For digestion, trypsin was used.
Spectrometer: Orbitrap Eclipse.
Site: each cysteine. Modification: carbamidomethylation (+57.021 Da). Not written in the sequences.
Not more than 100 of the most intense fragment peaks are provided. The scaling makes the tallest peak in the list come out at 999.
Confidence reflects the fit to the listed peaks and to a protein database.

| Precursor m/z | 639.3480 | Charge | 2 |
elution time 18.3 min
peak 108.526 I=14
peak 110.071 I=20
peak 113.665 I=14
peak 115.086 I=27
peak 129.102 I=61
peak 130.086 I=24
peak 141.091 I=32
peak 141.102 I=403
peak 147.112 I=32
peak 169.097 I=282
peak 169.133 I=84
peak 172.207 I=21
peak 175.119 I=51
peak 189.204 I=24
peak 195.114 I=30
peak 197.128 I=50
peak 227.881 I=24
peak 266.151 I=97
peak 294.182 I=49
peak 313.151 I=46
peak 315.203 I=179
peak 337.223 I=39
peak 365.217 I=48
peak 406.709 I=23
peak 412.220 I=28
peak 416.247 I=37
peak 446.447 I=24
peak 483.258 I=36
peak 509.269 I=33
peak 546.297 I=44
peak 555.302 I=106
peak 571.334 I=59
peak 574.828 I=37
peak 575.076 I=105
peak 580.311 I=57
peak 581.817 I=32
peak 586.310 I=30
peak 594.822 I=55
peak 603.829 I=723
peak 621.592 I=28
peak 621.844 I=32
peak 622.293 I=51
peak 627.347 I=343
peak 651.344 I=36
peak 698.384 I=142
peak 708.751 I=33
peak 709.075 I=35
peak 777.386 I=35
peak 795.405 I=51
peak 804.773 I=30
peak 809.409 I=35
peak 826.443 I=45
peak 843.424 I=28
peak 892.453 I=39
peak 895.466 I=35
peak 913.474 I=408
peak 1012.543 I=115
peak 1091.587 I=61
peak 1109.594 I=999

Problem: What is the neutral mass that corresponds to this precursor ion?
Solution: The calculation (m/z − 1.00728) × 2 returns 1276.681 Da.

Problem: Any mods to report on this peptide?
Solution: No, there is none to report.

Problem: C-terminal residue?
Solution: K, that is, lysine.

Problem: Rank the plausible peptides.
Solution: APPVSQAPNTPAK [0.99]

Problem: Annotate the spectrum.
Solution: 129.102 [y1-H2O] | 130.086 [y1-NH3] | 141.102 [a2] | 147.112 [y1] | 169.097 [b2] | 169.133 [internal-PV-CO] | 195.114 [internal-PP] | 197.128 [internal-PV] | 266.151 [b3] | 294.182 [internal-PPV] | 313.151 [internal-PNT] | 315.203 [y3] | 337.223 [a4] | 365.217 [b4] | 412.220 [internal-PVSQ] | 416.247 [y4] | 483.258 [internal-PVSQA] | 509.269 [internal-PPVSQ] | 546.297 [y11-H2O^2] | 555.302 [y11^2] | 580.311 [b6] | 594.822 [y12-H2O^2] | 603.829 [y12^2] | 627.347 [y6] | 651.344 [b7] | 698.384 [y7] | 809.409 [y8-NH3] | 826.443 [y8] | 895.466 [y9-H2O] | 913.474 [y9] | 1012.543 [y10] | 1091.587 [y11-H2O] | 1109.594 [y11]

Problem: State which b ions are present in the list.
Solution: b2, b3, b4, b6 and b7.

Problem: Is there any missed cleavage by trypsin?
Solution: It has none.